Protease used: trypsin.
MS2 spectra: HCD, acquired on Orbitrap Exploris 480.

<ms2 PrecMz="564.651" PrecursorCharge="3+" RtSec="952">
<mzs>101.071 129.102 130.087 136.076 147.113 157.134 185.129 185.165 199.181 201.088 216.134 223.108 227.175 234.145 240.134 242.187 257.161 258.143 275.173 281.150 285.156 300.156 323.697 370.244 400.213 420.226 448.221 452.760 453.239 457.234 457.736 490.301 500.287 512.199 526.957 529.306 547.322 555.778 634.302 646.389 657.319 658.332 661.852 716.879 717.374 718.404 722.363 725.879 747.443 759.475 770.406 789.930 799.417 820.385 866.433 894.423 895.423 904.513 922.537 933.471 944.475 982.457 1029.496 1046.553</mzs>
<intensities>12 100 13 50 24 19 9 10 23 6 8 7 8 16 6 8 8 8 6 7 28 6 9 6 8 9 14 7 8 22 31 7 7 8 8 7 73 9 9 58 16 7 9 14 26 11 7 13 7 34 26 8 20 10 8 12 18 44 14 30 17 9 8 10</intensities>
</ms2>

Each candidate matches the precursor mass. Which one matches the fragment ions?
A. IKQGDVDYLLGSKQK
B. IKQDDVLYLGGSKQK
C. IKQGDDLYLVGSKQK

C; IKQGDDLYLVGSKQK. b and y ions matched in the spectrum: 9 for A, 9 for B and 17 for C.

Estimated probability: 99%
Identified fragments:
m/z 147.113: y1
m/z 275.173: y2
m/z 490.301: y4
m/z 547.322: y5
m/z 646.389: y6
m/z 323.697: y6^2
m/z 759.475: y7
m/z 922.537: y8
m/z 661.852: y12^2
m/z 725.879: y13^2
m/z 789.930: y14^2
m/z 526.957: y14^3
m/z 242.187: b2
m/z 370.244: b3
m/z 657.319: b6
m/z 770.406: b7
m/z 933.471: b8
m/z 1046.553: b9
m/z 129.102: y1-H2O
m/z 130.087: y1-NH3
m/z 257.161: y2-H2O
m/z 258.143: y2-NH3
m/z 529.306: y5-H2O
m/z 716.879: y13-H2O^2
m/z 717.374: y13-NH3^2
m/z 216.134: int SK
m/z 101.071: immonium Q
m/z 136.076: immonium Y